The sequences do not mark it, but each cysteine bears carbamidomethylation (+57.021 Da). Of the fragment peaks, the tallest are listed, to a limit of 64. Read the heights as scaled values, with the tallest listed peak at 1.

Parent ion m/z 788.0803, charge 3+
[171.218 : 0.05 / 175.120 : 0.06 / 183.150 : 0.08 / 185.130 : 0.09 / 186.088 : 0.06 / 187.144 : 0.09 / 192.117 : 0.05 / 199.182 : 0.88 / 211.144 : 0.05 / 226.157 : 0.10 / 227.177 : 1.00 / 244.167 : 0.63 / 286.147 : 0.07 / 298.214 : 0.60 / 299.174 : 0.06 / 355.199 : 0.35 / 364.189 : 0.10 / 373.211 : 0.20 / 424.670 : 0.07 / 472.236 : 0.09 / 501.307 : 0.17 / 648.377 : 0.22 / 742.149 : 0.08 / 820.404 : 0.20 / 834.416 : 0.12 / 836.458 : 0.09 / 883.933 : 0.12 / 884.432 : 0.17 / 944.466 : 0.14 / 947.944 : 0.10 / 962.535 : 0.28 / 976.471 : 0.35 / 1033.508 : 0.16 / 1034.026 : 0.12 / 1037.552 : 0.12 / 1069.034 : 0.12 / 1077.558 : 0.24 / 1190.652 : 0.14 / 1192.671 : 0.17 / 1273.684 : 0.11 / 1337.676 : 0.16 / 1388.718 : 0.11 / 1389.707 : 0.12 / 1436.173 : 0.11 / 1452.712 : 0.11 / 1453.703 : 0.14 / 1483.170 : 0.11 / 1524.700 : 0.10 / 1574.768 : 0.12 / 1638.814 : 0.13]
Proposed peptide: LLALGQGAWDM(+15.99)IDSQVFKEPK
Conf.: 0.99
Modifications: oxidation on M11; Precursor mass error: +6.4 ppm; Share of listed intensity explained: 71%; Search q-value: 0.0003; Neutral mass: 2361.219 Da
Interpreted peaks: b2 = 227.177, a2 = 199.182, y2 = 244.167, b3 = 298.214, y17 2+ = 976.471, y3-H2O = 355.199, y8 = 962.535, y9 = 1077.558, y5 = 648.377, y3 = 373.211, y15 2+ M+1 = 884.432, y4 = 501.307, y11 = 1337.676, y10 = 1190.652, y17-CH4SO 2+ = 944.466, y12 M+1 = 1453.703, y15 2+ = 883.933, y12 = 1452.712, y11-CH4SO = 1273.684, y12-CH4SO = 1388.718, y2-H2O = 226.157, internal LA = 185.130, internal LGQ = 299.174, internal GQ = 186.088

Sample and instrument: For digestion, trypsin was used. Instrument of acquisition: Q Exactive.